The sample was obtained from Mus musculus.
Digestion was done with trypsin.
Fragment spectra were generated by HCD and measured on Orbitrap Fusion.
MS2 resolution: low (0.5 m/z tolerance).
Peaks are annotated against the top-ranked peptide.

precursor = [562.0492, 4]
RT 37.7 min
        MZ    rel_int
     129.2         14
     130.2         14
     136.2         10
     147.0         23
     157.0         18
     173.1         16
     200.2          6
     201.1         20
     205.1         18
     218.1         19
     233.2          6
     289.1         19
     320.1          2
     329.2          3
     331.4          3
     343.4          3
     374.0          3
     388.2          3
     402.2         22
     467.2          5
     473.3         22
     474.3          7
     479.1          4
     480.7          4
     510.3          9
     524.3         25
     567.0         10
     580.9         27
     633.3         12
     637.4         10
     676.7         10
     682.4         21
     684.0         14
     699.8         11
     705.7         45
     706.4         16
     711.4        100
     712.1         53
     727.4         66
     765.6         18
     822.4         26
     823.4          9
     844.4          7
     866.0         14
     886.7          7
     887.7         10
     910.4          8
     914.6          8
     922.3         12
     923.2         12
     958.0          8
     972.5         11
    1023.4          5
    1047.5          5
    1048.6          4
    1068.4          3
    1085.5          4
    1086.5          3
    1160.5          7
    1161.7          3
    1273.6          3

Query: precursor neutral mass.
2244.168 Da [(m/z − 1.00728) × 4].

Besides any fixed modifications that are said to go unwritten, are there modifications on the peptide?
No modification to report.

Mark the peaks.
147.0,y1
218.1,y2
289.1,y3
402.2,y4
473.3,y5
844.4,y8
972.5,y9
1085.5,y10
682.4,y17+++
711.4,y18+++
201.1,b2
1023.4,b8
1160.5,b9
580.9,b9++
1273.6,b10
637.4,b10++
765.6,b12++
922.3,b15++
129.2,y1-H2O
200.2,y2-H2O
173.1,a2
705.7,y18-H2O+++ or y18-NH3+++
822.4,b13++ or y14++
136.2,imm Y
474.3,y5 iso1
1086.5,y10 iso1
1161.7,b9 iso1

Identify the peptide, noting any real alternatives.
- ISVRFQEYHIQQNEALAAK | confident, 99%

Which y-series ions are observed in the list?
y1, y2, y3, y4, y5, y8, y9, y10, y17 and y18.

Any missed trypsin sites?
Yes: after R4 (1 in all).